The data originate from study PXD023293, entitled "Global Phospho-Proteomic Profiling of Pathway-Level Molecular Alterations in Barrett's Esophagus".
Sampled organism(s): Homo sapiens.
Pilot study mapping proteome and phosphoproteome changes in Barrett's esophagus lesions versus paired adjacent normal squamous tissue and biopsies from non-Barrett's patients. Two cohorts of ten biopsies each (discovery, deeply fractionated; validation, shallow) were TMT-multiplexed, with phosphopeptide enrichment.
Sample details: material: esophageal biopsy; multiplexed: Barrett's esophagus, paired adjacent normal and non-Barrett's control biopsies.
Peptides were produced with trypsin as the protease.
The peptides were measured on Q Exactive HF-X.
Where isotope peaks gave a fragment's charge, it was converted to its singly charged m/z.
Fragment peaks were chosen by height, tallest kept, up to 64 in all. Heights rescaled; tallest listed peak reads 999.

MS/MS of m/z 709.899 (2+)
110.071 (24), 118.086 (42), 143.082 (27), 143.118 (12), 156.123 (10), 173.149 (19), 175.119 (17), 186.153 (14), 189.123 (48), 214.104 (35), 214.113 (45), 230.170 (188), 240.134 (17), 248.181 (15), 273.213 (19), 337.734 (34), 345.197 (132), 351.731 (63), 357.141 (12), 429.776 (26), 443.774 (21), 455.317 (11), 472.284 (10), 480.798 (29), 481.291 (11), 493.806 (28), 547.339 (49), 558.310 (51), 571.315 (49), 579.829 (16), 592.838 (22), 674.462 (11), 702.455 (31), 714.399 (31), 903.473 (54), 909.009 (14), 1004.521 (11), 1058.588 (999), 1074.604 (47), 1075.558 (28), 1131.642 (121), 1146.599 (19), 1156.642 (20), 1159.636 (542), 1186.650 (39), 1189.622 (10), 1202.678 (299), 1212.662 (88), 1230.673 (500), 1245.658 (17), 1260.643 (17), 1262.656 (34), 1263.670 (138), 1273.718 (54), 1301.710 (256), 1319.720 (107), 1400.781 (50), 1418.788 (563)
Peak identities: 118.086: y1 +V, 189.123: y2 +A, 1074.604: y9, 345.197: b1 +(+229.16)-D, 702.455: b2 +K(+229.16), 472.284: b5++ +PSG, 1058.588: b6 +D, 1159.636: b7 +T, 1230.673: b8 +A, 1301.710: b9 +A, 571.315: b7-H2O++, 1212.662: b8-H2O, 674.462: a2, 1131.642: a7, 1202.678: a8, 1273.718: a9, 1418.788: precursor, 143.082: AA internal, 357.141: PSGD internal, 455.317: K(+229.16)P internal, 230.170: cleaved tag
Call: (+229.16)-DK(+229.16)PSGDTAAV (very high)
Modifications: a TMT 6/10/11-plex tag on the N-terminus and a TMT 6/10/11-plex tag on K2
Chemical formula: C55[13C]8H105N13[15N]2O21
Theoretical neutral mass: 1417.7819 Da
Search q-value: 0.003
Source protein: X-ray repair cross-complementing protein 5 (XRCC5, P13010)
Residues: 709-718
Protein's organism: Homo sapiens
Measured neutral mass: 1417.783 Da